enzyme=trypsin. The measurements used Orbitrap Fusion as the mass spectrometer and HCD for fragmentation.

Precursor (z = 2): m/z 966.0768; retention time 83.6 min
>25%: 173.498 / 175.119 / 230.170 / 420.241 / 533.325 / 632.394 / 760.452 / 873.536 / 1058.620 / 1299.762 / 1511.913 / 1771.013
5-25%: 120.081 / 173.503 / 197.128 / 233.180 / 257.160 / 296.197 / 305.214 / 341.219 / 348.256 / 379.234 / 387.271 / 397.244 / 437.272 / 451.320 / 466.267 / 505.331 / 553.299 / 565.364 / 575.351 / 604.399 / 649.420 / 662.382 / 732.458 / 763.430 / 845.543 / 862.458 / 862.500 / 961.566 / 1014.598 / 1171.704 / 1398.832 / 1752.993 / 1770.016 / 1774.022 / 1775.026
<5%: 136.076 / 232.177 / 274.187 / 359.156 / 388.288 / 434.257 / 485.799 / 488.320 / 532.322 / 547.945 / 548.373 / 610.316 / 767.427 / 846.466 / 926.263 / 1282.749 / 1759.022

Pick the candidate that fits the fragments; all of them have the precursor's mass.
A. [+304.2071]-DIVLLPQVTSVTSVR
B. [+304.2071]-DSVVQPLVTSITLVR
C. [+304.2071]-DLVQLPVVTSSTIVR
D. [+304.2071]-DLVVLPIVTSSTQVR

[+304.2071]-DLVQLPVVTSSTIVR, candidate C. Matched b and y ions per candidate: 8 for A, 6 for B, 19 for C and 8 for D.

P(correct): 99%
Assigned peaks:
b1	420.241
y10	1058.620
b4	760.452
b2	533.325
b3	632.394
b5	873.536
y14	1511.913
y1	175.119
y12	1299.762
y11	1171.704
y13	1398.832
intact tag	305.214
a2	505.331
y8	862.500
y7	763.430
internal PV	197.128
a3	604.399
a4	732.458
internal PVV	296.197
y5	575.351
y6	662.382
y2-NH3	257.160
a5	845.543
y9	961.566
internal PVVT	397.244
internal LVQ	341.219
y3	387.271
y2	274.187
y4	488.320